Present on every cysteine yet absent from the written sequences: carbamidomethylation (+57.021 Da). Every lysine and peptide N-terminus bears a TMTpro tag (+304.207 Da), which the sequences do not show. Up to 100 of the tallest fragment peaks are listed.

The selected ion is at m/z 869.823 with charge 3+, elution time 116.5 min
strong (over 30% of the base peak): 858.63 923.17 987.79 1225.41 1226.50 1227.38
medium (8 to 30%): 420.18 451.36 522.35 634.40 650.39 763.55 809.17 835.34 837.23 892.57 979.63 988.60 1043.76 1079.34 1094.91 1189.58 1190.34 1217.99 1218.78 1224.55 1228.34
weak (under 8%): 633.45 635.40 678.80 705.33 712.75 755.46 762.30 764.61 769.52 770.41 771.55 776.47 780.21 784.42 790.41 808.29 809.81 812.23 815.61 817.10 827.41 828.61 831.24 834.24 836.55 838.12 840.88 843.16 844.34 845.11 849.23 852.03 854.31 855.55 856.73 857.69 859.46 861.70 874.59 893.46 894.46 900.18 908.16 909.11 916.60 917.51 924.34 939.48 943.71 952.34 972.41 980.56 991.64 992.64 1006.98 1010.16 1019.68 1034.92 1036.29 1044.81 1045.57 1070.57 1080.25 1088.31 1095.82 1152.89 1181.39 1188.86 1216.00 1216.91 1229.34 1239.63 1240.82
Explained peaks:
- 451.36: y1
- 522.35: y2
- 650.39: y3
- 763.55: y4
- 892.57: y5
- 991.64: y6
- 769.52: y8 2+
- 835.34: y9 2+
- 916.60: y10 2+
- 987.79: y12 2+
- 1094.91: y14 2+
- 420.18: b1
- 634.40: b3
- 705.33: b4
- 776.47: b5
- 939.48: b6
- 1070.57: b7
- 809.17: b9 2+
- 858.63: b10 2+
- 923.17: b11 2+
- 979.63: b12 2+
- 1043.76: b13 2+
- 1079.34: b14 2+
- 874.59: y5-H2O
- 635.40: b3 M+1
- 764.61: y4 M+1
- 893.46: y5 M+1
- 992.64: y6 M+1
Ranked matches:
#1 DVDAAYMNKVELQAK - 0.98
Modified residues: only the fixed ones
Elemental formula: C97[13C]21H194N22[15N]6O34S
Theoretical neutral mass: 2606.4560 Da
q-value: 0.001

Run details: The sample was sourced from Homo sapiens. Experimental condition: strain: HEK293A; material: cells; extract: streptavidin pulldown of biotinylated proteins; multiplexed conditions: Galphaq(Q209L)-TurboID, Galphaq(wild type)-TurboID, TurboID-CaaX control. The peptides come from proteins digested with trypsin. Setup: Orbitrap Fusion, CID. Fragment masses are of low resolution, good to about 0.5 m/z.